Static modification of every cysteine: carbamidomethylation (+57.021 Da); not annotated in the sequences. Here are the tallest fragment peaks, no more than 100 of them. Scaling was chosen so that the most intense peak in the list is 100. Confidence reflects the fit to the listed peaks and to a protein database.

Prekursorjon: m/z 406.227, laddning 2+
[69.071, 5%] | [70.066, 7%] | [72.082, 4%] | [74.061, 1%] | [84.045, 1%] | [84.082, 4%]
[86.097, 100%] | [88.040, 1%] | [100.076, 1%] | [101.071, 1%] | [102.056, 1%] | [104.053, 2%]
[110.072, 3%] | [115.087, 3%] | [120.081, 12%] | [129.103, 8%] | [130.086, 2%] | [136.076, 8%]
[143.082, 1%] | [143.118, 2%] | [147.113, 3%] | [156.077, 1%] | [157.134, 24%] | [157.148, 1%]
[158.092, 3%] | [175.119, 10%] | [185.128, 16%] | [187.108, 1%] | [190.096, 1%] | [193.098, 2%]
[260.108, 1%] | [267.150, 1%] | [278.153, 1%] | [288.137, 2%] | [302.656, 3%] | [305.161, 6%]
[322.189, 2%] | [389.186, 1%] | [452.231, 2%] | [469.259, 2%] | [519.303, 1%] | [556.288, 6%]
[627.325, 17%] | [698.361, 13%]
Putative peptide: IAASFFR (prob. 0.99)
PTMs: none
Elemental formula: C39H58N10O9
Calculated mass: 810.4388 Da
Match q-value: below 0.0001
Protein: Chloride intracellular channel exc 4 (EmuJ_000110300, A0A087VYW9)
Protein positions: 177-183
Residues the ladder does not order: none
Marked peaks: 86.10 [imm L/I], 157.13 [a2], 627.33 [y5], 185.13 [b2], 698.36 [y6], 120.08 [imm F], 175.12 [y1], 556.29 [y4], 305.16 [y2-NH3], 158.09 [y1-NH3], 115.09 [int AA-CO], 469.26 [y3], 322.19 [y2], 452.23 [y3-NH3], 143.08 [int AA]

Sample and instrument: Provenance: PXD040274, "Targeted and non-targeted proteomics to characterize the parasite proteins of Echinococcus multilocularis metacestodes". Origin (species): Echinococcus multilocularis. Experimental condition: material: metacestode vesicle tissue; method: nanoLC C18, Q Exactive, data-dependent label-free. Digestion of the proteins employed trypsin. MS2 fragmentation method: HCD.